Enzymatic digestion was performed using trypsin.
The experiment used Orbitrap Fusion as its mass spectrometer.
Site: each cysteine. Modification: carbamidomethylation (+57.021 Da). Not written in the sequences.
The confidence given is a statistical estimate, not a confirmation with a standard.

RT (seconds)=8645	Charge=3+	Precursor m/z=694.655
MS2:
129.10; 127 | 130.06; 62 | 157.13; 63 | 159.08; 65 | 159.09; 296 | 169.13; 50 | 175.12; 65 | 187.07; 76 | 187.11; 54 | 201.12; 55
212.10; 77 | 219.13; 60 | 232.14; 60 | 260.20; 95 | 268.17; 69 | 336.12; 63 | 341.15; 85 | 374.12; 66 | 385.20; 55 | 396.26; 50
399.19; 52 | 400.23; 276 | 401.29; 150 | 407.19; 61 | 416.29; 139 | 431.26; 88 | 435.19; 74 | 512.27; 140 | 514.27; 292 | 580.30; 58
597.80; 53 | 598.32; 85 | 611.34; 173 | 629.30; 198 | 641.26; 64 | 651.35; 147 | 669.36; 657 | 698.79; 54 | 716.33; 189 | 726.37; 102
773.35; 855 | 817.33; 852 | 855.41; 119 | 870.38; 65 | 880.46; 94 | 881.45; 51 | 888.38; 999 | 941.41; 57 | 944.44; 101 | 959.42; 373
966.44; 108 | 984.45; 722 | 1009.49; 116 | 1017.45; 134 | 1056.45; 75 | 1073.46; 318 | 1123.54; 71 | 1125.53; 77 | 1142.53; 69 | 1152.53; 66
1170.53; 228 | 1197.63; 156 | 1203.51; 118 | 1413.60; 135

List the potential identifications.
GESKPVAPNENADGSDNPAGR
Probability correct: 99%

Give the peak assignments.
| m/z | ion |
|---|---|
| 175.12 | y1 |
| 232.14 | y2 |
| 400.23 | y4 |
| 514.27 | y5 |
| 629.30 | y6 |
| 716.33 | y7 |
| 773.35 | y8 |
| 888.38 | y9 |
| 959.42 | y10 |
| 1073.46 | y11 |
| 1413.60 | y14 |
| 187.07 | b2 |
| 598.32 | b6 |
| 669.36 | b7 |
| 880.46 | b9 |
| 1009.49 | b10 |
| 1123.54 | b11 |
| 597.80 | b12^2 |
| 870.38 | y9-18 |
| 941.41 | y10-18 |
| 1056.45 | y11-17 |
| 698.79 | y14-17^2 |
| 580.30 | b6-18 |
| 651.35 | b7-18 |
| 159.08 | a2 |
| 212.10 | int PN |
| 268.17 | int PVA |
| 341.15 | int PNE |
| 396.26 | int KPVA |
| 641.26 | int PNENAD |

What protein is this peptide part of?
Cell envelope biogenesis protein OmpA (APY09_03835, A0A0V8RZM8), residues 370 to 390; it is shared, with other genes numbering 3.

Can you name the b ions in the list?
b2, b6, b7, b9, b10, b11 and b12.

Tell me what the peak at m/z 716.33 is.
It is y7 at m/z 716.33: the last 7 residues (SDNPAGR), charge 1+.